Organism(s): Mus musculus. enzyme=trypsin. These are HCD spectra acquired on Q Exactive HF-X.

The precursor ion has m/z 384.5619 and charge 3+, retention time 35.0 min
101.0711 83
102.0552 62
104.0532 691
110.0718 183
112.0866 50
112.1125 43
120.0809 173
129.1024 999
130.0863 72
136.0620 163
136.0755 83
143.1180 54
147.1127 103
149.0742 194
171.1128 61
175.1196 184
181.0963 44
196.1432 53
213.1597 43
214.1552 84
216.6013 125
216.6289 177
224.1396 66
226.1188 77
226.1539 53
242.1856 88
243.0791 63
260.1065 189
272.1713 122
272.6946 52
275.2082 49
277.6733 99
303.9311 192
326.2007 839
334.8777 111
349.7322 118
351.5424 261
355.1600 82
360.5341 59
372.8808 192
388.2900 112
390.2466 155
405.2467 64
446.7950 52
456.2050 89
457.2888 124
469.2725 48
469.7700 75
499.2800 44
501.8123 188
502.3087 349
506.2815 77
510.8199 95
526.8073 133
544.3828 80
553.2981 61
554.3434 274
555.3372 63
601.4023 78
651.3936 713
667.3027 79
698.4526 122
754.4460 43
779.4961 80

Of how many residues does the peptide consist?
A total of 10 residues.

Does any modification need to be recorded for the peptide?
No, nothing to report.

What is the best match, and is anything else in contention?
MQIKPPGKPR
Confidence: 99%

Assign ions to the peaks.
101.07 imm(Q)
104.05 imm(M)
112.09 imm(R-NH3)
175.12 y1
226.15 internal-KP
242.19 internal-IK
243.08 b2-NH3
260.11 b2
272.17 y2
277.67 y5^2+
326.20 y6^2+
390.25 y7^2+
446.80 y8^2+
457.29 y4
502.31 y9-NH3^2+
510.82 y9^2+
554.34 y5
651.39 y6
779.50 y7
Likely co-fragmented peptide: TPQEPGGVLKK (3+, m/z 385.22): y1 147.11, y2 275.21, y3 388.29, y5 544.38, y6 601.40, b7 667.30, y7 698.45